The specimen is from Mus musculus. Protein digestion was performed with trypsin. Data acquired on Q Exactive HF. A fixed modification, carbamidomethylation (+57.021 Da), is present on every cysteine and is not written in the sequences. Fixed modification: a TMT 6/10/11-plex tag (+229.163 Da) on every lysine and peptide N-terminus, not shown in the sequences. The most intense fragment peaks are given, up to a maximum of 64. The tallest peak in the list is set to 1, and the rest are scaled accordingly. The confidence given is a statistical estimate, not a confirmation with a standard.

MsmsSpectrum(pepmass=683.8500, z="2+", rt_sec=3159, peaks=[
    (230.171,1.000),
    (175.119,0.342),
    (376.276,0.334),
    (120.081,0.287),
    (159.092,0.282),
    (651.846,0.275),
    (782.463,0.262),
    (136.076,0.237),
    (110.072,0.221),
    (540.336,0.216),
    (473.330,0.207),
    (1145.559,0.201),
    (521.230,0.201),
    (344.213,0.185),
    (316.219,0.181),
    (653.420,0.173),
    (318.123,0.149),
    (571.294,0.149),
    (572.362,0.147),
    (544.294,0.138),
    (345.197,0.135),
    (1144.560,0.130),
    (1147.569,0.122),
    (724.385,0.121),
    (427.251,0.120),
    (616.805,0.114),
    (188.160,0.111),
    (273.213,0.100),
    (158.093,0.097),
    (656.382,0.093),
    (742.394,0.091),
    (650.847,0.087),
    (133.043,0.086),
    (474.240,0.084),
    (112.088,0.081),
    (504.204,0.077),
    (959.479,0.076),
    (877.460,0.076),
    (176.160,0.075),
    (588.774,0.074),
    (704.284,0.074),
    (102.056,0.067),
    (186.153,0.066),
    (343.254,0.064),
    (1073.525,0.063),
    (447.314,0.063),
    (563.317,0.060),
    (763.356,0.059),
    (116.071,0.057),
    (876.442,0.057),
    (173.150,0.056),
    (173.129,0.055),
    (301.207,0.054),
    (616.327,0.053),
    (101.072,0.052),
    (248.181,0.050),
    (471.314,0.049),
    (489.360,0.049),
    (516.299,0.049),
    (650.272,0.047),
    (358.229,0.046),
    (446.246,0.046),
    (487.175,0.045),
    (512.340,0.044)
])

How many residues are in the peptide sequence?
It has 8 residues.

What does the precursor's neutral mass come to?
1365.685 Da [(m/z − 1.00728) × 2].

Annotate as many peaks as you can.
[(175.119, "y1 +R"), (521.230, "y3 +WC"), (650.272, "y4 +E"), (763.356, "y5 +L"), (876.442, "y6 +L"), (344.213, "b1 +N"), (158.093, "y1-NH3"), (318.123, "y2-NH3"), (504.204, "y3-NH3"), (959.479, "y7-CH4SO"), (427.251, "b2-CH4SO"), (540.336, "b3-CH4SO"), (653.420, "b4-CH4SO"), (782.463, "b5-CH4SO"), (316.219, "a1"), (651.846, "prec-CH4SO 2+"), (102.056, "imm. E"), (112.088, "imm. R-NH3"), (133.043, "imm. C(cam)"), (159.092, "imm. W"), (230.171, "whole tag")]

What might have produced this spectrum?
NM[Oxidation]LLEWCR (99%)

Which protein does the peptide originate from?
Smoothelin-like protein 1 (Smtnl1, Q99LM3), residues 347 to 354.